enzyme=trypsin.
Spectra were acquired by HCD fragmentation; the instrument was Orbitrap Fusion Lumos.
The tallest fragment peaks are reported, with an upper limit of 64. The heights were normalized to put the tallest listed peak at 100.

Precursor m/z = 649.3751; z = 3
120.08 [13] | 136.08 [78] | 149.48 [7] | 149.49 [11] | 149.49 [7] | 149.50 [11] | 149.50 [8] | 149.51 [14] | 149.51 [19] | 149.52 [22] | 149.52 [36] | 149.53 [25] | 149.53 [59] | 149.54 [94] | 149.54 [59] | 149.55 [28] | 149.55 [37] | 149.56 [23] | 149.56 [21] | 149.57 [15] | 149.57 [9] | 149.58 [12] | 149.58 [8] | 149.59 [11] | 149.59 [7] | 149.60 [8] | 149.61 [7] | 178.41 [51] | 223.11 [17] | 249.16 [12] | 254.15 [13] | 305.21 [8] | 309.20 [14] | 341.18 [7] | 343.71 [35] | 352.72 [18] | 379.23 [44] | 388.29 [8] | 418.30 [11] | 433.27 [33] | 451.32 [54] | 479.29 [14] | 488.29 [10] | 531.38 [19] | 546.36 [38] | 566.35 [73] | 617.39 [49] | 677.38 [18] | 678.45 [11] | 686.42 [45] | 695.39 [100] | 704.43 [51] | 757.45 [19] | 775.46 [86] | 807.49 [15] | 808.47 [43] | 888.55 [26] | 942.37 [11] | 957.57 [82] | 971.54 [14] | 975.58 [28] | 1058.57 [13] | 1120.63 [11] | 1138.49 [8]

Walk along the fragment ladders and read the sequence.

Since the precursor at m/z 649.3751 has charge 3+, its neutral mass is 1945.103 Da.

We read the y series from the C-terminus, starting from water plus a proton (19.018):
y1 451.32: +432.30 = K(+304.21)
y2 566.35: +115.03 = D
y3 695.39: +129.04 = E
y4 808.47: +113.08 = L/I
y5 971.54: +163.07 = Y
y6 1058.57: +87.03 = S
Whole peptide (MH+) minus the last y ion: 887.54 = an unassigned stretch

With a proton (1.007) as the starting point, the b ladder from the N-terminus reads:
b1 433.27: +432.26 = Q with the terminal +304.21
b2 546.36: +113.09 = L/I
b3 617.39: +71.03 = A
b4 704.43: +87.04 = S
b5 775.46: +71.03 = A
b6 888.55: +113.09 = L/I
b7 975.58: +87.03 = S

The matched sequence, [TMTpro]-QLASALSYLEDK[TMTpro], has a theoretical mass of 1945.102 Da. Note that the steps do not separate L from I.

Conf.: very high, 99%
Explained peaks: 695.39 -> y3; 775.46 -> b5; 957.57 -> b7-H2O; 136.08 -> immonium Y; 566.35 -> y2; 451.32 -> y1; 704.43 -> b4; 617.39 -> b3; 686.42 -> b4-H2O; 808.47 -> y4; 546.36 -> b2; 433.27 -> b1; 975.58 -> b7; 888.55 -> b6; 757.45 -> b5-H2O; 677.38 -> y3-H2O; 971.54 -> y5; 1058.57 -> y6; 1120.63 -> b8-H2O; 305.21 -> cleaved tag